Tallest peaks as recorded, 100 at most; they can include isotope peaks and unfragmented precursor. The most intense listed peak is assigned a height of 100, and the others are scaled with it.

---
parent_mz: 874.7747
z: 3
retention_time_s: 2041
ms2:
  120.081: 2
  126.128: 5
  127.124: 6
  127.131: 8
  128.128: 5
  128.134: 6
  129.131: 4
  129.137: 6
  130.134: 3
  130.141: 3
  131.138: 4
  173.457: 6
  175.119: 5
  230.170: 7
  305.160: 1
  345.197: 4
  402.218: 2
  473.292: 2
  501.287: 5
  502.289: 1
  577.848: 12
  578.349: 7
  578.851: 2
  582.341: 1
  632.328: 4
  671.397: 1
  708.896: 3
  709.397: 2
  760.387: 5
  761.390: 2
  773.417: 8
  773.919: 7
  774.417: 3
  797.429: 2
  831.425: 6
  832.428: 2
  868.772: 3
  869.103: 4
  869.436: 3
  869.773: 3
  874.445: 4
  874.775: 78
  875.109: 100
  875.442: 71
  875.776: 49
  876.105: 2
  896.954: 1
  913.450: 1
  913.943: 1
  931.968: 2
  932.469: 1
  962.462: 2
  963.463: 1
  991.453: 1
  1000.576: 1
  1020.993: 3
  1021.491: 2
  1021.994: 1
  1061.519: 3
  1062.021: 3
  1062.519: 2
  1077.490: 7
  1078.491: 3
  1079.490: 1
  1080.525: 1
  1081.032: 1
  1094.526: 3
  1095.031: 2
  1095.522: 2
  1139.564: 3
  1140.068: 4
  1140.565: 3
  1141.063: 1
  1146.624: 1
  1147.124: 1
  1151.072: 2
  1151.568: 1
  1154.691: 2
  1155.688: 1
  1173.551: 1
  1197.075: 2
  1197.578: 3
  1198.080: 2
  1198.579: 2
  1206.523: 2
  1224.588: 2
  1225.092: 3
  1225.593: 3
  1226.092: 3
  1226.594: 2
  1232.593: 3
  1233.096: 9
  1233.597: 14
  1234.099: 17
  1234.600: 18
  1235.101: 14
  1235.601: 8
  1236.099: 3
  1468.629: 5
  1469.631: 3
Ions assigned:
y1 175.119
y4 582.341
y6 797.429
y7 1154.691
y7++ 577.848
y9++ 708.896
y10++ 773.417
y13++ 931.968
y15++ 1061.519
y17++ 1139.564
b1 345.197
b2 402.218
b3 501.287
b4 632.328
b5 760.387
b6 831.425
b7 962.462
b8 1077.490
b9 1206.523
b11 1468.629
b12++ 913.450
b14++ 1020.993
b15++ 1094.526
b16++ 1151.072
y2-NH3 305.160
a3 473.292
precursor-H2O+++ 868.772
precursor+++ 874.775
imm. F 120.081
whole tag 230.170
reporter ion 126.128
reporter ion 127.124
reporter ion 127.131
reporter ion 128.128
reporter ion 128.134
reporter ion 129.131
reporter ion 129.137
reporter ion 130.134
reporter ion 130.141
reporter ion 131.138
b3 isotope 502.289
y7++ isotope 578.349
y7++ 2nd isotope 578.851
y9++ isotope 709.397
b5 isotope 761.390
y10++ isotope 773.919
y10++ 2nd isotope 774.417
b6 isotope 832.428
precursor-H2O+++ isotope 869.103
precursor-H2O+++ 2nd isotope 869.436
precursor-H2O+++ 3rd isotope 869.773
precursor+++ isotope 875.109
precursor+++ 2nd isotope 875.442
precursor+++ 3rd isotope 875.776
y13++ isotope 932.469
b7 isotope 963.463
b14++ isotope 1021.491
b14++ 2nd isotope 1021.994
y15++ isotope 1062.021
y15++ 2nd isotope 1062.519
b8 isotope 1078.491
b8 2nd isotope 1079.490
b15++ isotope 1095.031
y17++ isotope 1140.068
y17++ 2nd isotope 1140.565
y17++ 3rd isotope 1141.063
b16++ isotope 1151.568
y7 isotope 1155.688
b11 isotope 1469.631
Potential peptides:
* [TMT6plex]-DGVMQAMDEFDK[TMT6plex]SQFLFR (prob. 0.99)
PTMs: a TMT 6/10/11-plex tag on the N-terminus and a TMT 6/10/11-plex tag on K12
Error: -0.0 ppm
Explained intensity: 80%
Cleavages seen: 15 of 17
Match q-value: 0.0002
Protein match: Ciliary microtubule inner protein 2A (CIMIP2A, Q6J272)
Species: Homo sapiens
Neutral mass: 2621.302 Da
Residues whose order the peaks leave open: F10-D11, S13-Q14

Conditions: The biological material was derived from Homo sapiens. Sample details: material: sperm from semen; clinical group: normal. Enzyme: trypsin. These are HCD spectra acquired on Orbitrap Fusion.